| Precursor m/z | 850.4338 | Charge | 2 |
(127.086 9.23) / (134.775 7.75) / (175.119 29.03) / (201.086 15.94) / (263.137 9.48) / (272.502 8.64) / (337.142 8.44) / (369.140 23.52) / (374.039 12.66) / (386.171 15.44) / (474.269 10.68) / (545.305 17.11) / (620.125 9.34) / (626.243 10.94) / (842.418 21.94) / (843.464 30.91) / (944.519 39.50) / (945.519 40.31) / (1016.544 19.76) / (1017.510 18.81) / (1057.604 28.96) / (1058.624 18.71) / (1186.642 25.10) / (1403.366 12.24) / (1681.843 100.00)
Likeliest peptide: QEQQELTGQLAALDR
Reliability: 0.99
Mods: none; Molecular formula: C70H118N22O27; Calculated monoisotopic mass: 1698.8537 Da; Explained intensity: 50%; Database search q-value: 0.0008; Organism: Pseudomonas aeruginosa; Observed mass: 1698.853 Da; Order not fixed by the main ion series: Q1-Q3, G8-L10, A12-D14
Ions assigned: y1 +R at 175.12, y4 +ALD at 474.27, y5 +A at 545.31, y8 +GQL at 843.46, y9 +T at 944.52, y10 +L at 1057.60, y11 +E at 1186.64, b3 +QEQ at 386.17, b3-17 at 369.14, b5-17 at 626.24, y9 isotope at 945.52

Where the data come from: Species sampled: Pseudomonas aeruginosa BWHPSA046. Sample conditions: strain: PAO1; material: total cell lysate; extract: streptavidin enrichment of desthiobiotin-clicked proteins. Digestion was done with trypsin. Data acquired on Q Exactive Plus. The software merged each recognised isotope cluster into one peak at charge 1.